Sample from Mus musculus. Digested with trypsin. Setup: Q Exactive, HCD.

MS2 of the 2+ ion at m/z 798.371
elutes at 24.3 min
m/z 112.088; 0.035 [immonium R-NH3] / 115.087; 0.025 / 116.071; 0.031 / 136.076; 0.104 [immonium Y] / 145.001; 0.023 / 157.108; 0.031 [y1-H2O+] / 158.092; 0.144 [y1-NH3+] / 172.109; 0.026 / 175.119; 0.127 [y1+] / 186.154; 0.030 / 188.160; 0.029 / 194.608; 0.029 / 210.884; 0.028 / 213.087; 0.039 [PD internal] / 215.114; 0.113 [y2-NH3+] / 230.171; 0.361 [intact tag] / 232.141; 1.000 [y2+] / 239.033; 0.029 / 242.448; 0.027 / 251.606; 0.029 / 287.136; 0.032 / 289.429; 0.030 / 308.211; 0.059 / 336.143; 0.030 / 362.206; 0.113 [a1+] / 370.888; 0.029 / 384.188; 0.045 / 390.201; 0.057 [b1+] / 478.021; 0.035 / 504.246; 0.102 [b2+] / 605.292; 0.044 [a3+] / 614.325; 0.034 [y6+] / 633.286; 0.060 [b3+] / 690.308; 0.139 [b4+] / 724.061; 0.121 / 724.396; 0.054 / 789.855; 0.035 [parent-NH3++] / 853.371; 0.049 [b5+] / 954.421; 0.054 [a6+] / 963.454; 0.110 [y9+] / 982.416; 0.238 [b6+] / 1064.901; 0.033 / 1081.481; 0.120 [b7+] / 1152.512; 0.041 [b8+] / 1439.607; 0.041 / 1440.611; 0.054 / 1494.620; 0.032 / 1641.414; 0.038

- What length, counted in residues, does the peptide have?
  Its length is 12 residues.

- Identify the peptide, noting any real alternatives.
  * [+229.1629]-C[+57.0215]NEGYEVAPDGR, probability 99%

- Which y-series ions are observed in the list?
  y1, y2, y6 and y9.

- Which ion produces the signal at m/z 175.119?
  The ion at m/z 175.119 is y1+, corresponding to the last residue (R), charge 1+.